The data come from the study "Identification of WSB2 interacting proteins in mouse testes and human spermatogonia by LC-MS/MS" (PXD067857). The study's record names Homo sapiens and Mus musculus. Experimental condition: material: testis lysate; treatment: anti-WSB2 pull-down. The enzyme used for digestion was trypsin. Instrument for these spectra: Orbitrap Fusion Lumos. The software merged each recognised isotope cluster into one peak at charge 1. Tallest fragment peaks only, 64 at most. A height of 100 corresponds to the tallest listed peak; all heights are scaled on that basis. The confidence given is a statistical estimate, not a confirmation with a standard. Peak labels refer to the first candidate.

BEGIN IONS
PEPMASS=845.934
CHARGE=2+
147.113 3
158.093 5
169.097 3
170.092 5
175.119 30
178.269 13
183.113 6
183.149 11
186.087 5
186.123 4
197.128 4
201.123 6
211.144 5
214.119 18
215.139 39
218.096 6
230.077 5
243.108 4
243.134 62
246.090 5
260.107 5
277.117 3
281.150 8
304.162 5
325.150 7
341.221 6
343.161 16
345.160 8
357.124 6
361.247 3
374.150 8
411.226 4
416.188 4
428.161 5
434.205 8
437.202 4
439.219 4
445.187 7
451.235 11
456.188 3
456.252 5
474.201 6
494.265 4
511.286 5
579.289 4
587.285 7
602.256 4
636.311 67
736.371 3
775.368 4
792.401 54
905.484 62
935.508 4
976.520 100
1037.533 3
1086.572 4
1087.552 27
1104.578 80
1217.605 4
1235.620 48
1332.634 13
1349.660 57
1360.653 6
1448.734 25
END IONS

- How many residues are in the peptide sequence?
  Length: 14 residues.

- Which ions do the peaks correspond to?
  y1 175.119
y2 304.162
y4 579.289
y5 636.311
y6 792.401
y7 905.484
y8 976.520
y9 1104.578
y10 1235.620
y11 1349.660
y12 1448.734
b2 243.134
b5 587.285
y1-NH3 158.093
y3-NH3 434.205
y6-NH3 775.368
y9-H2O 1086.572
y9-NH3 1087.552
y10-H2O 1217.605
y11-NH3 1332.634
b4-NH3 439.219
a2 215.139
GQ internal 186.087
VN-CO internal 186.123
VN internal 214.119
NM-CO internal 218.096
NM internal 246.090
MQ internal 260.107
FE internal 277.117
EVN-H2O internal 325.150
ALK[Formyl] internal 341.221
EVN internal 343.161
VNM internal 345.160
NMQ internal 374.150
NMQA internal 445.187
EVNM internal 474.201

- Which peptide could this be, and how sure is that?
  LEVNMQALK[Formyl]GQFER (90%)